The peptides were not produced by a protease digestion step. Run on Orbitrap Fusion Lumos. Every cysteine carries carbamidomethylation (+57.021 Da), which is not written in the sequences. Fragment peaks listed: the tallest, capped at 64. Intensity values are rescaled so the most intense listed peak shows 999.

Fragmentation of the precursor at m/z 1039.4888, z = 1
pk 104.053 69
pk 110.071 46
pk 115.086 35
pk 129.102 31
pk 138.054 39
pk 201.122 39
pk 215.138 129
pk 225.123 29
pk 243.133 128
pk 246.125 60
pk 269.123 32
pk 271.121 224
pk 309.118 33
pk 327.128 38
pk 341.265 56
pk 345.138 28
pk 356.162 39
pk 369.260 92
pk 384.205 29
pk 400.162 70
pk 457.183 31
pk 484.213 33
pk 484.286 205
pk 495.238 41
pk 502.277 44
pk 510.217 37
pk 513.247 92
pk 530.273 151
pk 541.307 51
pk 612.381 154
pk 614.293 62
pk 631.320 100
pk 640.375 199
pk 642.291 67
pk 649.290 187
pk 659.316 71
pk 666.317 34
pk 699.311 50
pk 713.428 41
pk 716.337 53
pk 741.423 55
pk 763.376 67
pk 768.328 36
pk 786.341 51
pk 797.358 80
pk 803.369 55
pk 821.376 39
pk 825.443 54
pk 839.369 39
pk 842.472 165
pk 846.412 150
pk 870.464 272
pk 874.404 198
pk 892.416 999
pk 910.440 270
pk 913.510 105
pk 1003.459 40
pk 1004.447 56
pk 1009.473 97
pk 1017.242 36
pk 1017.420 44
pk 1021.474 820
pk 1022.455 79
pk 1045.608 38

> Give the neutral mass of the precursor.
By the relation M = (m/z − 1.00728) × 1, M is 1038.482 Da.

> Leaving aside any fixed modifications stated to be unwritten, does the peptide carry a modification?
No reportable modification.

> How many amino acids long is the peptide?
9 residues long.

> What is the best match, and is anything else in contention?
{"EIMREGSAF": "near certain"}

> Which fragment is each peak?
mz,ion
510.217,y5
666.317,y6
797.358,y7
910.440,y8
243.133,b2
530.273,b4
659.316,b5
716.337,b6
803.369,b7
874.404,b8
649.290,y6-NH3
513.247,b4-NH3
642.291,b5-NH3
699.311,b6-NH3
786.341,b7-NH3
215.138,a2
502.277,a4
631.320,a5
846.412,a8
1021.474,prec-H2O
1022.455,prec-NH3
345.138,internal EGSA
104.053,immonium M

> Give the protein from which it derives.
Double-strand-break repair protein rad21 homolog (RAD21, O60216, Homo sapiens), residues 169 to 177.

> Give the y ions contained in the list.
y5, y6, y7 and y8.

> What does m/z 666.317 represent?
What appears at m/z 666.317 is y6, namely the last 6 residues (REGSAF), charge 1+.